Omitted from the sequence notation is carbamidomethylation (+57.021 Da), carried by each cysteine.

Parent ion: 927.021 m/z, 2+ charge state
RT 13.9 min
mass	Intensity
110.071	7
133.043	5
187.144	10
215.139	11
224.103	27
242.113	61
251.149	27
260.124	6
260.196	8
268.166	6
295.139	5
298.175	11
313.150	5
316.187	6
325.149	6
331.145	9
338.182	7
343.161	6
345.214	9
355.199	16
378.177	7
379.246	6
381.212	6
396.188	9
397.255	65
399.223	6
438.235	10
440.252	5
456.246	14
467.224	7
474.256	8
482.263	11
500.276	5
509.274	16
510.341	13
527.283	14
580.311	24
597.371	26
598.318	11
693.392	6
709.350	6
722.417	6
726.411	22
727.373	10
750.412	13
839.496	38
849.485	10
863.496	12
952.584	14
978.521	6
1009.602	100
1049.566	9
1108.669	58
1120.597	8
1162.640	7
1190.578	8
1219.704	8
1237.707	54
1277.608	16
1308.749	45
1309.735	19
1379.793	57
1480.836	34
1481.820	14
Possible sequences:
  GTTLTAAEVGIIESIHLK, very strong
Modified residues: none
Elemental formula: C82H141N21O27
Theoretical neutral mass: 1852.0306 Da
Share of listed intensity explained: 71%
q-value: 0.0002
Residues whose order the peaks leave open: G1-T3, L17-K18
Annotated peaks: 110.071 [immonium H], 187.144 [internal TL-CO], 215.139 [internal TL], 242.113 [b3-H2O], 251.149 [internal IH], 260.124 [b3], 260.196 [y2], 298.175 [internal TTL-H2O], 316.187 [internal TTL], 338.182 [internal SIH], 355.199 [b4-H2O], 379.246 [y3-H2O], 397.255 [y3], 399.223 [internal EVGI], 456.246 [b5-H2O], 467.224 [internal ESIH], 474.256 [b5], 510.341 [y4], 527.283 [b6-H2O], 597.371 [y5], 598.318 [b7-H2O], 726.411 [y6], 839.496 [y7], 952.584 [y8], 1009.602 [y9], 1108.669 [y10], 1219.704 [y11-H2O], 1237.707 [y11], 1308.749 [y12], 1379.793 [y13], 1480.836 [y14]

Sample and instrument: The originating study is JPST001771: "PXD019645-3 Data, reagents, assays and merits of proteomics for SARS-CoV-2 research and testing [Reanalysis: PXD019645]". Experimental condition: material: cells. Peptides were produced with trypsin as the protease. Mass spectrometer used: Orbitrap Fusion Lumos.